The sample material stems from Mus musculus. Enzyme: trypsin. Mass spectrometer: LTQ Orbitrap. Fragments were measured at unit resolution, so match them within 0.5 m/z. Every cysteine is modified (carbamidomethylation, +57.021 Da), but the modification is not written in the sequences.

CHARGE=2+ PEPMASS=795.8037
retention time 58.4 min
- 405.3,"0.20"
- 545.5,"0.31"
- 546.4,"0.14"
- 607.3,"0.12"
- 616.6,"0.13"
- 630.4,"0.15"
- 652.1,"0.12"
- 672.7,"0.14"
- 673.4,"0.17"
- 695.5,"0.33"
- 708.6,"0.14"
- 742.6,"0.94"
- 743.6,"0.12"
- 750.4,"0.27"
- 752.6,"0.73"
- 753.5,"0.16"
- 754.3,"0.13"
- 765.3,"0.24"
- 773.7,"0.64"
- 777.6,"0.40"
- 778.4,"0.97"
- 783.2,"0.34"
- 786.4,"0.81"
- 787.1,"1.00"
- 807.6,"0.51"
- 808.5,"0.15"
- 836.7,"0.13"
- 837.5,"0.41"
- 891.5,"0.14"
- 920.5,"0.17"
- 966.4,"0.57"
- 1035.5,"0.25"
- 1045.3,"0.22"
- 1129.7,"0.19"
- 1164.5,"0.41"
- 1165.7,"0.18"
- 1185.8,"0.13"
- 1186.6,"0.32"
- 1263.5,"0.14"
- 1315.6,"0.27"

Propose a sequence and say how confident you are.
CDEGYESGFMMMK(+6) (99%)

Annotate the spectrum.
405.3 b3, 607.3 b5-H2O, 750.4 y6, 787.1 prec-H2O++, 837.5 y7, 966.4 y8, 1045.3 b9, 1129.7 y9, 1186.6 y10, 1315.6 y11

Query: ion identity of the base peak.
The ion prec-H2O++ accounts for m/z 787.1: the whole peptide after loss of water.

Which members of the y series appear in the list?
y6, y7, y8, y9, y10 and y11.

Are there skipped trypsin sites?
No.

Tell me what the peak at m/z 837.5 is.
The ion observed at m/z 837.5 is y7. It represents the last 7 residues (SGFMMMK), charge 1+.